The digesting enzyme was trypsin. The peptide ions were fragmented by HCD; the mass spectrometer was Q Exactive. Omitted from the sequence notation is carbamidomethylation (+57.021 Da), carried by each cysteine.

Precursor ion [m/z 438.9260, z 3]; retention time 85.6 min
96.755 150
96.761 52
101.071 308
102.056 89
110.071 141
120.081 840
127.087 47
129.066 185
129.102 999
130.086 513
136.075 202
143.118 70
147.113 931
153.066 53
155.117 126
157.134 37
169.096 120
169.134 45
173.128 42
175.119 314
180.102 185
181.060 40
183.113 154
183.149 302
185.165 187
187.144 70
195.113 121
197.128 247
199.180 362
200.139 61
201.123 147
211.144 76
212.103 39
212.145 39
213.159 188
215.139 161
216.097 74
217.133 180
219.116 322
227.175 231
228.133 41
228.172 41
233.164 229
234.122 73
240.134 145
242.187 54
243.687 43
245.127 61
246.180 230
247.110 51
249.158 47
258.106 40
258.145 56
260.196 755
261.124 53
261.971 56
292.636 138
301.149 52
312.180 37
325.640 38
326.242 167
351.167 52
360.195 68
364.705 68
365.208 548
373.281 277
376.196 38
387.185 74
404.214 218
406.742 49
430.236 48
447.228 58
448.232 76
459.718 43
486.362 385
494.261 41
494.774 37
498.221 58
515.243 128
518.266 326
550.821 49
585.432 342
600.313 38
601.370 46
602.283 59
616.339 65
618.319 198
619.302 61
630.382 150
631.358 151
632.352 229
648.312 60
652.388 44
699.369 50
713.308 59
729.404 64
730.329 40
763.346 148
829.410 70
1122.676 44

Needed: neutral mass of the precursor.
In daltons, 1313.756, from (m/z − 1.00728) × 3.

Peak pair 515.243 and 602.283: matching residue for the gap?
The distance between the peaks is 87.040, which fits the residue mass of serine (S), 87.032.

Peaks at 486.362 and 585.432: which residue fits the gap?
The two peaks differ by 99.070; this matches valine (V), residue mass 99.068.

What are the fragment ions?
129.102: y1-H2O
147.113: y1
260.196: y2
130.086: y1-NH3
486.362: y4
585.432: y5
101.071: Imm-Q
373.281: y3
326.242: int(VII)
240.134: b2-H2O
292.636: b5-H2O^2
515.243: b4
102.056: Imm-E
387.185: b3
829.410: b7
187.144: y3^2
713.308: b6-NH3
602.283: b5
498.221: b4-NH3
258.145: b2
242.187: y2-H2O
243.687: y4^2
730.329: b6

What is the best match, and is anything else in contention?
KEEQSQVIILK [confident]